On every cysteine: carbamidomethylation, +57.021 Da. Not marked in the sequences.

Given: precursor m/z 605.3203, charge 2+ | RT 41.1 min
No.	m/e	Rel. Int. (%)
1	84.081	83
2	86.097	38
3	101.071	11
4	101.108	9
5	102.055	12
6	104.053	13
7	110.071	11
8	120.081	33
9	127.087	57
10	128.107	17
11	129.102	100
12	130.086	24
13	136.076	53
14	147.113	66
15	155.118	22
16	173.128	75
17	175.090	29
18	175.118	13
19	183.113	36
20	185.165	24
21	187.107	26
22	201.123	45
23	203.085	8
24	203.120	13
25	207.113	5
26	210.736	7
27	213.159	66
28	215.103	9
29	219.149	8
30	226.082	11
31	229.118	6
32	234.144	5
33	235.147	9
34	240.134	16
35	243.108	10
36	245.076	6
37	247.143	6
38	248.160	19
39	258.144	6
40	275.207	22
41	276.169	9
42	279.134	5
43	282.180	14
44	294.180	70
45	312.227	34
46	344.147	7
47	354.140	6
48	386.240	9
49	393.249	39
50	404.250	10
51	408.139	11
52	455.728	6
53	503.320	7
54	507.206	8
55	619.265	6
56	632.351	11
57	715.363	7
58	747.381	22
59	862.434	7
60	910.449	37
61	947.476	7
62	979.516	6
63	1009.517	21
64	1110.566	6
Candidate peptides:
  VTVYDEVEKK: high
Modified residues: none; Molecular formula: C54H88N12O19; Monoisotopic mass: 1208.6289 Da; Precursor error: -2.3 ppm; Bond coverage: 8 of 9; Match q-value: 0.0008; Precursor neutral mass: 1208.626 Da; Order taken from the database: D5-E6
Annotated peaks: 129.10 -> y_1-18; 84.08 -> immonium K-17; 173.13 -> a_2; 147.11 -> y_1; 136.08 -> immonium Y; 201.12 -> b_2; 910.45 -> y_7; 183.11 -> b_2-18; 130.09 -> y_1-17; 747.38 -> y_6; 275.21 -> y_2; 1009.52 -> y_8; 282.18 -> b_3-18; 102.06 -> immonium E; 408.14 -> int. YDE; 404.25 -> y_3; 386.24 -> y_3-18; 101.11 -> immonium K; 507.21 -> int. VYDE; 344.15 -> int. DEV; 503.32 -> y_4; 1110.57 -> y_9; 455.73 -> y_7^2+

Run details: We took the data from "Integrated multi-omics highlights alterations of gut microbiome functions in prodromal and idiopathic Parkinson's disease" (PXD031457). Sample details: organism: human gut metagenome; material: feces. Digestion: trypsin. The spectra were recorded on Q Exactive HF.